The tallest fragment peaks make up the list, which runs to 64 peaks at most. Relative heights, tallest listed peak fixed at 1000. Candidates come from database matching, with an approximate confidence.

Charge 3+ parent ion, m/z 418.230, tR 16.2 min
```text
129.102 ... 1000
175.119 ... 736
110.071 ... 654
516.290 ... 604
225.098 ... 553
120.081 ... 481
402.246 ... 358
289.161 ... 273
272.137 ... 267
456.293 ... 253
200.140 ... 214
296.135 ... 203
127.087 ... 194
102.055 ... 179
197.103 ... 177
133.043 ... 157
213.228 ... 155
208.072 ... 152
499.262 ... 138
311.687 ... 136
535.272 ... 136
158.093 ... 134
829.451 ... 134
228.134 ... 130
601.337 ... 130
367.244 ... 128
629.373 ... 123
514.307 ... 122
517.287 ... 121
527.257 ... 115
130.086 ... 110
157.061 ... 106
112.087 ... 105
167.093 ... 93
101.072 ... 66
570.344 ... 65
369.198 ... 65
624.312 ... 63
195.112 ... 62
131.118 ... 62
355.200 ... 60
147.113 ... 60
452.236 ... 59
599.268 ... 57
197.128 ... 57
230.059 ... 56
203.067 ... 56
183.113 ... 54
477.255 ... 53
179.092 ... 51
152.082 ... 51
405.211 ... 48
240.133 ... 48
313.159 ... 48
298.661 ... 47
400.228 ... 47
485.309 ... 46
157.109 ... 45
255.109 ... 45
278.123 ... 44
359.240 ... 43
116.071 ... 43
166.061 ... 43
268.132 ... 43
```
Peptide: SHAKAEININR
Confidence in the match: 99%
Modified residues: none
Formula: C52H89N19O17
Backbone bonds with an ion: 8 of 10
Source protein: Large ribosomal subunit protein uL30 (DPMN_069956, A0A9D3Z553)
Position in protein: 59-69
Species: Dreissena polymorpha
Neutral mass: 1251.668 Da
Stretches of unproven order: S1-H2, A5-E6
Peak annotations: [(175.12, "y1"), (110.07, "Imm-H"), (516.29, "y4"), (225.10, "b2"), (402.25, "y3"), (289.16, "y2"), (272.14, "y2-NH3"), (200.14, "internal AK"), (296.14, "b3"), (102.06, "Imm-E"), (197.10, "a2"), (499.26, "y4-NH3"), (158.09, "y1-NH3"), (829.45, "y7"), (228.13, "internal IN"), (629.37, "y5"), (112.09, "Imm-R-NH3"), (369.20, "b7²⁺"), (624.31, "b6"), (477.26, "b5-H2O"), (157.11, "y1-H2O"), (278.12, "b3-H2O")]

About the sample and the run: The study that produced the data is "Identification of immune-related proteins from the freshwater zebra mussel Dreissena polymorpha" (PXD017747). Sample from Dreissena polymorpha. Proteins were digested with trypsin. Instrument | Q Exactive HF.